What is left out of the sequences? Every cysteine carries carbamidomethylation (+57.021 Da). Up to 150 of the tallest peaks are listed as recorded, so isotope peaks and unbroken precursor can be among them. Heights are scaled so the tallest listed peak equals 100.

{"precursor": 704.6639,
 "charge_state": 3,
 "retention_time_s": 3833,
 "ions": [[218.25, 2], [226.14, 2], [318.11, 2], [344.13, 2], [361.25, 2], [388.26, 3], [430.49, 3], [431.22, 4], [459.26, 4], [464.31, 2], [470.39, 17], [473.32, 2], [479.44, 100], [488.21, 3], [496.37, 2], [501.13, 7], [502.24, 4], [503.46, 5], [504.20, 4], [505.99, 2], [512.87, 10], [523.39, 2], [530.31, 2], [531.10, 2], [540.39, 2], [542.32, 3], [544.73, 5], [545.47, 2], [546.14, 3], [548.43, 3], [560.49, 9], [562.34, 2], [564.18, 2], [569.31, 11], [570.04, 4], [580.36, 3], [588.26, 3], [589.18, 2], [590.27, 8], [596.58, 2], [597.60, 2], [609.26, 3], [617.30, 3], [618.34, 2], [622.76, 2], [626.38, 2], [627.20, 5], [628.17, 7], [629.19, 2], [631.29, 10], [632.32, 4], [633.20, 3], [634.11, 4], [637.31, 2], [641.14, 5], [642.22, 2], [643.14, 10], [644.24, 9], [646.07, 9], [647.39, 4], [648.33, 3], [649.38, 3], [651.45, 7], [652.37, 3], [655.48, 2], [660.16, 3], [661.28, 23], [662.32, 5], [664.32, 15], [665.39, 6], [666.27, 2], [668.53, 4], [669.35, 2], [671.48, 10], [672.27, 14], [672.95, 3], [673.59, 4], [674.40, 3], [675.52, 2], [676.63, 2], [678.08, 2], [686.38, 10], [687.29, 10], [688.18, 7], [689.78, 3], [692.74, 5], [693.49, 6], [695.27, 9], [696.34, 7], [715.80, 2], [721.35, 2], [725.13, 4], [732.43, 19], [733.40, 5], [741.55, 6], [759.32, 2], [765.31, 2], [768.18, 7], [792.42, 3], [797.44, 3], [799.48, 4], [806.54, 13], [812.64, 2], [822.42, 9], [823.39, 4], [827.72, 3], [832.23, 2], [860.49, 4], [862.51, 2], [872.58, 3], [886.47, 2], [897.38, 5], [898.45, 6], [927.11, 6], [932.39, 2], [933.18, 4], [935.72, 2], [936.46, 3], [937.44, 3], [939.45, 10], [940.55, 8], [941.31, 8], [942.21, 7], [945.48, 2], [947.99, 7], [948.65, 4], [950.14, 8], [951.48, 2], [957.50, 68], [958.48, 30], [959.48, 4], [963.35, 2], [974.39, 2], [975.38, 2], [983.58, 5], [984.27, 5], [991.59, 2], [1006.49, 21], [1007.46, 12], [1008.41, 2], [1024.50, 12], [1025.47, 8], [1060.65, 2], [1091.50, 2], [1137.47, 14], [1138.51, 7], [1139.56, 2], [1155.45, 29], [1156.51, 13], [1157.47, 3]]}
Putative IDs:
- LQQMYGTDSMPQTAENVAK [very high]
Mods: none
Molecular formula: C88H142N24O32S2
Share of listed intensity explained: 44%
From protein: acetyl-CoA C-acyltransferase (HNR31_001949, A0A7V9Z701)
Residues: 155-173
Protein's organism: Thermaerobacillus caldiproteolyticus
Order taken from the database: L1-M4, A14-V17, A18-K19
Fragment matches: 218.25 = y(2), 470.39 = y(9)-H2O++, 479.44 = y(9)++, 512.87 = b(9)++, 542.32 = y(5)-H2O, 569.31 = b(10)-H2O++, 631.29 = y(6), 632.32 = y(6) isotope, 646.07 = y(12)++, 664.32 = b(5), 665.39 = b(5) isotope, 721.35 = b(6), 732.43 = y(7), 733.40 = y(7) isotope, 806.54 = y(15)++, 822.42 = b(7), 823.39 = b(7) isotope, 860.49 = y(8), 937.44 = b(8), 957.50 = y(9), 958.48 = y(9) isotope, 1024.50 = b(9), 1025.47 = b(9) isotope, 1137.47 = b(10)-H2O, 1155.45 = b(10), 1156.51 = b(10) isotope

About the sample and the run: Material from Thermaerobacillus caldiproteolyticus was analysed. The sample: strain: 1A02591; material: culture supernatant (secretome); medium: casein medium (0.3% casein, 0.2% yeast extract, artificial seawater, pH 7.5); time: 12 h growth at 55°C; extract: TCA/acetone precipitated proteins, trypsin digest; genome: JAEILW000000000. enzyme=trypsin. Mass spectrometer LTQ Orbitrap Elite, fragmentation CID. Fragment tolerance: 0.5 m/z.